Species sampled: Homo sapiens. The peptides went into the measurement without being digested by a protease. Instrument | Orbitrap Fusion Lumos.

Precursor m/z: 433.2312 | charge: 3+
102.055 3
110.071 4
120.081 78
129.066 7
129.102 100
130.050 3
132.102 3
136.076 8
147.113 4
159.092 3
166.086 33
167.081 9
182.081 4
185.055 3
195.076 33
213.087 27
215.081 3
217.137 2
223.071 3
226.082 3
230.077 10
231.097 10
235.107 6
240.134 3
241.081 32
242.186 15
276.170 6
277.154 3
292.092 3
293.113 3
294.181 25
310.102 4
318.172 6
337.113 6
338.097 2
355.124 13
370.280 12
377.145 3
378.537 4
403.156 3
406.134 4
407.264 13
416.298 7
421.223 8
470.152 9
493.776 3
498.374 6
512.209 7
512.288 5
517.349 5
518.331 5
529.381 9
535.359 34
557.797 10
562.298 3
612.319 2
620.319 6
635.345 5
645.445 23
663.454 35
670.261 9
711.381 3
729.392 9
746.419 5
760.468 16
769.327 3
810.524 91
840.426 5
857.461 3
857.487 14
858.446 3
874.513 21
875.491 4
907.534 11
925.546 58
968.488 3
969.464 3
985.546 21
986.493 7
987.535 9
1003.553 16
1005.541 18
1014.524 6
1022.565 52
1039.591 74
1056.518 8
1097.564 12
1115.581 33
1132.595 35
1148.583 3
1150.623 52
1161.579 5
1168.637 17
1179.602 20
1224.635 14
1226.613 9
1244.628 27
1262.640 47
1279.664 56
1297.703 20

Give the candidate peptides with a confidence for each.
EENDFKKLKF
Conf.: 99%

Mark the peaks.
[(166.09, "y1"), (294.18, "y2"), (407.26, "y3"), (535.36, "y4"), (663.45, "y5"), (810.52, "y6"), (925.55, "y7"), (1039.59, "y8"), (1168.64, "y9"), (1132.60, "b9"), (276.17, "y2-H2O"), (277.15, "y2-NH3"), (517.35, "y4-H2O"), (518.33, "y4-NH3"), (907.53, "y7-H2O"), (1022.57, "y8-NH3"), (1150.62, "y9-H2O"), (241.08, "b2-H2O"), (355.12, "b3-H2O"), (470.15, "b4-H2O"), (986.49, "b8-H2O"), (557.80, "b9-H2O(2+)"), (102.06, "a1"), (231.10, "a2"), (230.08, "internal-ND"), (242.19, "internal-KL"), (370.28, "internal-KKL"), (377.15, "internal-NDF"), (498.37, "internal-KKLK"), (120.08, "Imm-F")]

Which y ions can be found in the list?
y1, y2, y3, y4, y5, y6, y7, y8 and y9.

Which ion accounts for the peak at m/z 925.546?
m/z 925.546, ion y7, the last 7 residues (DFKKLKF), charge 1+.

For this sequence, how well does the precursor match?
That is an error of +0.3 ppm, since the calculated m/z is 433.2311.